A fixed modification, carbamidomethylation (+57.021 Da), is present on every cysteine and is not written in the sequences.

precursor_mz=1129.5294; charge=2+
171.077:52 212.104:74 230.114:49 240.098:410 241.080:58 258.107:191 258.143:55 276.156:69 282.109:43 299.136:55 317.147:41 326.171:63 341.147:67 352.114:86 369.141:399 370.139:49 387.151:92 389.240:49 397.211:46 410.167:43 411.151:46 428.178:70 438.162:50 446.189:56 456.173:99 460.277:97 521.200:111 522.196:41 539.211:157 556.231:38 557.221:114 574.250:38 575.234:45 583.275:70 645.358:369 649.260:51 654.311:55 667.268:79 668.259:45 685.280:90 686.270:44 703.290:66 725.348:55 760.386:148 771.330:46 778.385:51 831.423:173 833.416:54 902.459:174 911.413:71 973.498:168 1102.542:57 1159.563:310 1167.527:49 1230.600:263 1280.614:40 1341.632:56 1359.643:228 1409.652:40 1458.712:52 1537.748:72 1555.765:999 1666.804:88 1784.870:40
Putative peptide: EQESTQPVEAGEAAADGQAIEK
ID confidence: firm
Mass error: +4.3 ppm
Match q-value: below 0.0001
Protein: Enolase-phosphatase E1 (si:ch211-137a8.4, X1WH50)
Location: 125-146
Taxon: Danio rerio
Observed mass: 2257.044 Da
Order taken from the database: E1-Q2, G17-Q18, E21-K22
Identified fragments: 230.114 -> a2, 240.098 -> b2-18, 241.080 -> b2-17, 258.107 -> b2, 258.143 -> y2-18, 276.156 -> y2, 299.136 -> int. STQ-18, 317.147 -> int. STQ, 326.171 -> int. PVE, 369.141 -> b3-18, 387.151 -> b3, 389.240 -> y3, 397.211 -> int. PVEA, 446.189 -> int. QEST, 456.173 -> b4-18, 460.277 -> y4, 557.221 -> b5-18, 575.234 -> b5, 583.275 -> int. PVEAGE, 645.358 -> y6, 685.280 -> b6-18, 686.270 -> b6-17, 703.290 -> b6, 760.386 -> y7, 778.385 -> y16^2, 831.423 -> y8, 833.416 -> y17-18^2, 902.459 -> y9, 973.498 -> y10, 1102.542 -> y11, 1159.563 -> y12, 1230.600 -> y13, 1341.632 -> y14-18, 1359.643 -> y14, 1458.712 -> y15, 1537.748 -> y16-18, 1555.765 -> y16, 1666.804 -> y17-17, 1784.870 -> y18

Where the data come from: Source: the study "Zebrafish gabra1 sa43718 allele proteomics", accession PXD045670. Organism(s): Danio rerio. The sample: material: whole brain homogenate. Protease for the digest: trypsin. Mass spectrometer: Q Exactive.